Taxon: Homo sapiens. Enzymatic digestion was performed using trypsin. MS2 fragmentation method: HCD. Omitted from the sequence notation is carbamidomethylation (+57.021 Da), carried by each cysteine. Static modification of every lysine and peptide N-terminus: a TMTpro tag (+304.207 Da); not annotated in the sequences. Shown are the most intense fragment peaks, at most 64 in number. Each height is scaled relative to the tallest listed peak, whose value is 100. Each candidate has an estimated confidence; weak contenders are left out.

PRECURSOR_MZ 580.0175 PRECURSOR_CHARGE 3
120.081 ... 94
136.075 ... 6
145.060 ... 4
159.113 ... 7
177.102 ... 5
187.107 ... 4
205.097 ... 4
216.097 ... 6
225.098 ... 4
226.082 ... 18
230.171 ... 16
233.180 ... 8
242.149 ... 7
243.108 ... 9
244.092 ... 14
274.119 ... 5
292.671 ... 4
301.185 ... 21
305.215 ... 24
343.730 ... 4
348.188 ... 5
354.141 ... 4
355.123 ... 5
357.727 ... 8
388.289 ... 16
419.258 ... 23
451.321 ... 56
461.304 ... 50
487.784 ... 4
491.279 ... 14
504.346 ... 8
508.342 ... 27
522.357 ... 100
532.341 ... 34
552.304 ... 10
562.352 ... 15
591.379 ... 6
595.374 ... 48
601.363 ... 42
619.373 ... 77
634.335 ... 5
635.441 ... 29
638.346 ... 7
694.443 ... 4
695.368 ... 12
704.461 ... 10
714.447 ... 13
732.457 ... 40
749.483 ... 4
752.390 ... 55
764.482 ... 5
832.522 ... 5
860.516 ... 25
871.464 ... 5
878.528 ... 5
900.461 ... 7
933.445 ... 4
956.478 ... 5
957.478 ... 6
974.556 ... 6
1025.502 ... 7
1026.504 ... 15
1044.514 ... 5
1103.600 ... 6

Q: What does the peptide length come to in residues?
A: Length: 10 residues.

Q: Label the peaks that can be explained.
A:
| m/z | ion |
|---|---|
| 451.321 | y1 |
| 522.357 | y2 |
| 635.441 | y3 |
| 764.482 | y4 |
| 878.528 | y5 |
| 419.258 | b1 |
| 532.341 | b2 |
| 619.373 | b3 |
| 732.457 | b4 |
| 860.516 | b5 |
| 974.556 | b6 |
| 1103.600 | b7 |
| 601.363 | b3-H2O |
| 714.447 | b4-H2O |
| 504.346 | a2 |
| 591.379 | a3 |
| 704.461 | a4 |
| 832.522 | a5 |
| 216.097 | int NE-CO |
| 226.082 | int NE-H2O |
| 242.149 | int LQ |
| 243.108 | int QN |
| 244.092 | int NE |
| 305.215 | intact tag |

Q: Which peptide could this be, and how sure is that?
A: NLSLQNEIAK [confident]

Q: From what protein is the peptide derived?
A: Plakophilin-2 (PKP2, Q99959), residues 759 to 768.

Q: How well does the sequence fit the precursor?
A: Computed m/z 580.0167, giving +1.4 ppm error.

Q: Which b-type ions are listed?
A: b1, b2, b3, b4, b5, b6 and b7.

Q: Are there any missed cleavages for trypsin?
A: Zero.